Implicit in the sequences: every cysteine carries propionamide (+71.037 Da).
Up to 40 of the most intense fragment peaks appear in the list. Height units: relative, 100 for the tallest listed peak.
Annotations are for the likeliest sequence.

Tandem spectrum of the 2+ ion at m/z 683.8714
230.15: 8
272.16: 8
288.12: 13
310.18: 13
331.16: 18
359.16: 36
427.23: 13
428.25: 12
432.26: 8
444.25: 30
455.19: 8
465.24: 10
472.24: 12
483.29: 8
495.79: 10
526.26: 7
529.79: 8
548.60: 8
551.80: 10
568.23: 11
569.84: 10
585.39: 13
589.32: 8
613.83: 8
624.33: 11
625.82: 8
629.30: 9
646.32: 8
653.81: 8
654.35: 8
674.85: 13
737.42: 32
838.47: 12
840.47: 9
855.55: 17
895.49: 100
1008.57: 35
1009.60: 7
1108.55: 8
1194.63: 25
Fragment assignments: 310.18 is y2 +YK, 624.33 is y5 +TNV, 737.42 is y6 +L, 838.47 is y7 +T, 895.49 is y8 +G, 1008.57 is y9 +L, 1194.63 is y11 +GE, 359.16 is b4, 472.24 is b5 +L, 495.79 is y9-H2O++, 589.32 is y11-NH3++, 331.16 is a4, 674.85 is parent-H2O++, 272.16 is int. LGT, 288.12 is int. TGE, 428.25 is int. LTNV
Likeliest peptide: ATGELGTLTNVYK (99%)
Molecular formula: C60H99N15O21; Monoisotopic mass: 1365.7140 Da; Precursor error: +10.4 ppm; Intensity explained: 60%; Cleavages seen: 7 of 12; Source protein: Deoxyribose-phosphate aldolase (DERA, Q9Y315); Precursor neutral mass: 1365.728 Da; Specificity: one end was not made by the enzyme; Order not fixed by the main ion series: A1-T2, G3-E4, T9-V11, Y12-K13

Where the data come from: The sample comes from Homo sapiens. Proteolysis: trypsin. Instrument | timsTOF Pro.